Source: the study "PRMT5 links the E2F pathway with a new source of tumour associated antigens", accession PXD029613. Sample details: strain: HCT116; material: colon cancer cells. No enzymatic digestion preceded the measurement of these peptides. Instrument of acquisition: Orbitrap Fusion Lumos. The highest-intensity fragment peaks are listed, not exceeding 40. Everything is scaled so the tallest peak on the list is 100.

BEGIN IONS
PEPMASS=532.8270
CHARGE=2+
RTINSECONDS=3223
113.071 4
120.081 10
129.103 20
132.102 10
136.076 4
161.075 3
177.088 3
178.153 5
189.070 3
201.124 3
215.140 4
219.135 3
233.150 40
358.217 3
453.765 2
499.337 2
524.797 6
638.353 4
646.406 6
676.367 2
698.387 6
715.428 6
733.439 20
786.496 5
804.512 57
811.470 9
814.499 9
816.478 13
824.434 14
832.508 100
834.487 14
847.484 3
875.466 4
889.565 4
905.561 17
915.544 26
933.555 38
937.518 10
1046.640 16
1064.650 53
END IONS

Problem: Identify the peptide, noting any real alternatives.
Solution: KRLTFSVTL
Assignment confidence: very high

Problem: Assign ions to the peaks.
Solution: 120.081 [F immonium], 132.102 [y1], 201.124 [internal VT], 215.140 [y2-H2O], 233.150 [y2], 358.217 [b6-H2O++], 499.337 [b4], 646.406 [b5], 715.428 [b6-H2O], 733.439 [b6], 804.512 [a7], 814.499 [b7-H2O], 832.508 [b7], 905.561 [a8], 915.544 [b8-H2O], 933.555 [b8], 1064.650 [precursor]
Probable co-eluting peptide: KLWKSGFSL, 2+, precursor 533.31. Ions: 219.135 [y2], 638.353 [y6], 824.434 [y7], 847.484 [b7], 937.518 [y8]